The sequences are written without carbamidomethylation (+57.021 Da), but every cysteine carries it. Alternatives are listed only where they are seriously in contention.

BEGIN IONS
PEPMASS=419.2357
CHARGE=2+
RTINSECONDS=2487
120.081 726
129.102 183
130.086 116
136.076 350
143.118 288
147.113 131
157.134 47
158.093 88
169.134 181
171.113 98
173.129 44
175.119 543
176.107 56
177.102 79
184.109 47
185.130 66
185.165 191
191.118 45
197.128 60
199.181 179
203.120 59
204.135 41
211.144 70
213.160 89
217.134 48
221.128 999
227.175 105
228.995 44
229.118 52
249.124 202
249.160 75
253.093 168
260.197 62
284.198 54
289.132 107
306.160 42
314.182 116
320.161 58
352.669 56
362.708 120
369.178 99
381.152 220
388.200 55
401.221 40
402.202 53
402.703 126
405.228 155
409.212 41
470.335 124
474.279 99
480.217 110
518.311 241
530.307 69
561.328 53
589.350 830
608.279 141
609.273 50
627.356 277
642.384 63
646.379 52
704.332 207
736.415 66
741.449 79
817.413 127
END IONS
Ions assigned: 175.119 y1 | 306.160 y2 | 405.228 y3 | 518.311 y4 | 589.350 y5 | 736.415 y6 | 249.124 b2 | 320.161 b3 | 158.093 y1-NH3 | 289.132 y2-NH3 | 388.200 y3-NH3 | 221.128 a2 | 157.134 internal AI-CO | 185.130 internal AI | 185.165 internal IV-CO | 213.160 internal IV | 284.198 internal AIV | 120.081 Imm-F
Candidate sequences:
* TFAIVMR [0.99]
Modified residues: none
Chemical formula: C38H64N10O9S
Calculated monoisotopic mass: 836.4578 Da
Cleavages seen: 6 of 6
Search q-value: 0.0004
Observed mass: 836.457 Da
Order not fixed by the main ion series: none

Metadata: Recorded for this sample: organism: Metallosphaera javensis; material: whole cells; treatment: none (host monoculture). Peptides were produced with trypsin as the protease. Run on Orbitrap Exploris 480, fragmented with HCD.